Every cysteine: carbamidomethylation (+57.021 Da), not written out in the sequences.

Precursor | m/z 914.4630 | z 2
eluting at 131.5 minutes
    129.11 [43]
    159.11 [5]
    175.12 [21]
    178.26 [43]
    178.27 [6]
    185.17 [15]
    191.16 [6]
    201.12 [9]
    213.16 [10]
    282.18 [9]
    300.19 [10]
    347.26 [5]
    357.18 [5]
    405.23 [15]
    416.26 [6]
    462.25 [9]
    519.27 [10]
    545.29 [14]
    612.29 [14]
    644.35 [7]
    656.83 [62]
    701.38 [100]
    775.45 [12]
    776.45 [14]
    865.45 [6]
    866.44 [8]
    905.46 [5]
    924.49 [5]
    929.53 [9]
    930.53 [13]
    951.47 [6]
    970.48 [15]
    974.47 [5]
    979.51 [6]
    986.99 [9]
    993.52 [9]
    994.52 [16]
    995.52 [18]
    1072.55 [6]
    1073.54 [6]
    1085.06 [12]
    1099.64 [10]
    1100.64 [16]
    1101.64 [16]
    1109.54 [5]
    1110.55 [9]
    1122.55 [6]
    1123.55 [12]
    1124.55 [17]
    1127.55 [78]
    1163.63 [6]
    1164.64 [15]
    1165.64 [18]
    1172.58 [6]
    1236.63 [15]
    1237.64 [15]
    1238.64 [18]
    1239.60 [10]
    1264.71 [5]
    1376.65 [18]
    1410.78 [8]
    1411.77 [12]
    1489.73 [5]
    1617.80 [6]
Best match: SIVTDWRPGDPVWSGR
How sure: 0.90
Competing matches: none
Modified residues: none; Chemical formula: C82H122N24O24; Precursor mass error: +2.8 ppm; Explained intensity: 34%; Backbone bonds with an ion: 6 of 15; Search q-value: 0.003; Precursor neutral mass: 1826.911 Da; Stretches of unproven order: S1-I2, T4-D5, W6-R7, P8-D10, P11-G15
Annotation:
    129.11 [43] <?>
    159.11 [5] <?>
    175.12 [21] <y(1)>
    178.26 [43] <?>
    178.27 [6] <?>
    185.17 [15] <?>
    191.16 [6] <?>
    201.12 [9] <b(2)>
    213.16 [10] <?>
    282.18 [9] <b(3)-H2O>
    300.19 [10] <b(3)>
    347.26 [5] <?>
    357.18 [5] <?>
    405.23 [15] <?>
    416.26 [6] <?>
    462.25 [9] <?>
    519.27 [10] <?>
    545.29 [14] <?>
    612.29 [14] <?>
    644.35 [7] <?>
    656.83 [62] <y(11)(2+)>
    701.38 [100] <y(6)>
    775.45 [12] <?>
    776.45 [14] <?>
    865.45 [6] <?>
    866.44 [8] <?>
    905.46 [5] <precursor-H2O(2+)>
    924.49 [5] <?>
    929.53 [9] <?>
    930.53 [13] <?>
    951.47 [6] <?>
    970.48 [15] <y(9)>
    974.47 [5] <?>
    979.51 [6] <?>
    986.99 [9] <?>
    993.52 [9] <?>
    994.52 [16] <?>
    995.52 [18] <?>
    1072.55 [6] <?>
    1073.54 [6] <?>
    1085.06 [12] <?>
    1099.64 [10] <?>
    1100.64 [16] <?>
    1101.64 [16] <?>
    1109.54 [5] <b(10)-H2O>
    1110.55 [9] <?>
    1122.55 [6] <?>
    1123.55 [12] <?>
    1124.55 [17] <?>
    1127.55 [78] <b(10)>
    1163.63 [6] <?>
    1164.64 [15] <?>
    1165.64 [18] <?>
    1172.58 [6] <?>
    1236.63 [15] <?>
    1237.64 [15] <?>
    1238.64 [18] <?>
    1239.60 [10] <?>
    1264.71 [5] <?>
    1376.65 [18] <?>
    1410.78 [8] <?>
    1411.77 [12] <?>
    1489.73 [5] <?>
    1617.80 [6] <?>

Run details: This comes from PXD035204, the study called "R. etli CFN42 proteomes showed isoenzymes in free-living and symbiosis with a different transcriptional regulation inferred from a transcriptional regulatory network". This one is from Rhizobium etli CFN 42. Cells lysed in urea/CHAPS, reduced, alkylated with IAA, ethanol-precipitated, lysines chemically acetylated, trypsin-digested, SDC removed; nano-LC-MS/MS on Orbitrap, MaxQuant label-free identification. Conditions of this sample: strain: CFN42; material: bacteroids from root nodules; setting: symbiosis with Phaseolus vulgaris; time: 18 days post-inoculation. enzyme=trypsin. Fragmentation was carried out by HCD, with LTQ as the instrument.